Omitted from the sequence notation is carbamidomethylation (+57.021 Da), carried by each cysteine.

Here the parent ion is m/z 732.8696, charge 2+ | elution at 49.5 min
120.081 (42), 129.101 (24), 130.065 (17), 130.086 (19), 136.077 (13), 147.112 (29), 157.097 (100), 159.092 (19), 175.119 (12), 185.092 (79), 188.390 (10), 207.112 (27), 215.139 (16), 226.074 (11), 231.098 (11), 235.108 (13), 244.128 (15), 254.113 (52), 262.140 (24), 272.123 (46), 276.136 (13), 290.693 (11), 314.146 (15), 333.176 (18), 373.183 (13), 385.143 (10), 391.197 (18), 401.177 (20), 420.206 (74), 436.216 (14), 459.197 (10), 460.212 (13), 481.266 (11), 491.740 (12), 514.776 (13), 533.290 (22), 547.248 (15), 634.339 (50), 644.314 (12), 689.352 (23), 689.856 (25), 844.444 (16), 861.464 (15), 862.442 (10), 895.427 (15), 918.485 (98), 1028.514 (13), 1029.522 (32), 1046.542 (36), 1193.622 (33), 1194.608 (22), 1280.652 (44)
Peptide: SPSFQGQVTISADK
Confidence in the match: firm, 99%
Close rivals: none
Precursor mass error: -0.7 ppm
Explained intensity: 80%
Cleavages seen: 12 of 13
Organism: Homo sapiens
Neutral mass: 1463.725 Da
Peak labels: 157.097 a2, 918.485 y9, 185.092 b2, 420.206 y4, 254.113 b3-H2O, 634.339 y6, 272.123 b3, 1280.652 y12, 120.081 immonium F, 1046.542 y10, 1193.622 y11, 1029.522 y10-NH3, 147.112 y1, 207.112 int SF-CO, 689.856 y13 2+ isotope, 129.101 y1-H2O, 262.140 y2, 689.352 y13 2+, 533.290 y5, 401.177 b4-H2O, 130.086 y1-NH3, 333.176 y3, 215.139 int TI, 844.444 y8-NH3, 547.248 b5, 861.464 y8, 244.128 a3, 314.146 int QGQ, 1028.514 b10-NH3, 514.776 y10-H2O 2+, 235.108 int SF, 276.136 int FQ

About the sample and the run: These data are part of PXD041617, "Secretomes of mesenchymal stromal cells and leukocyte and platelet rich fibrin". This sample is of Homo sapiens origin. The proteins underwent trypsin digestion. Fragmentation was carried out by HCD, with LTQ Orbitrap Elite as the instrument.